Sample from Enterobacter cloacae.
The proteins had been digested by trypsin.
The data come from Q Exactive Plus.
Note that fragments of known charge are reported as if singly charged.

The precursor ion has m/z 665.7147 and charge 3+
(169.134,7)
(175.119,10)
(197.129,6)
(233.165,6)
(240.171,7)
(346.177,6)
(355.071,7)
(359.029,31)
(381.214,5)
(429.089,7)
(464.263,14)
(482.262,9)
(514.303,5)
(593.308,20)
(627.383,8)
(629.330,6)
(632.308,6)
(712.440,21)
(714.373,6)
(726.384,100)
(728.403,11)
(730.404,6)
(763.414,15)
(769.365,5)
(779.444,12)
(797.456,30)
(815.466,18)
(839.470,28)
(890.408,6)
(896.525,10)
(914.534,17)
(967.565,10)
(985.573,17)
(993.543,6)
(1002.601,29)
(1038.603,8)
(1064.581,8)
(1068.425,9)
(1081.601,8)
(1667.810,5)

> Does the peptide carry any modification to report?
Affirmative: carbamylation on K12.

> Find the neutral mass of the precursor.
1994.122 Da, where the mass equals 3 times (m/z − 1.00728).

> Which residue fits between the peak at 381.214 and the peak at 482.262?
Spacing 101.048 -> threonine (T), residue mass 101.048.

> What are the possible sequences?
KGAVASLTSVAK[+43.0058]LPFTYAK (prob. 0.90)

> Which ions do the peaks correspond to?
[(346.18, "internal PFT"), (381.21, "y3"), (482.26, "y4"), (514.30, "b6"), (627.38, "b7"), (629.33, "y5"), (726.38, "y6"), (797.46, "b9-18"), (815.47, "b9"), (839.47, "y7"), (896.53, "b10-18"), (914.53, "b10"), (967.57, "b11-18"), (985.57, "b11"), (993.54, "y8-17"), (1064.58, "y9-17"), (1081.60, "y9")]

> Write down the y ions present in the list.
y3, y4, y5, y6, y7 and y9.

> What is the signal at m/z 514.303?
m/z 514.303 is due to b6, that is, the first 6 residues (KGAVAS), charge 1+.

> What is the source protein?
Formate acetyltransferase (pflB, A0A4Q2E9X4), residues 647 to 665 (other genes whose proteins hold it: 3).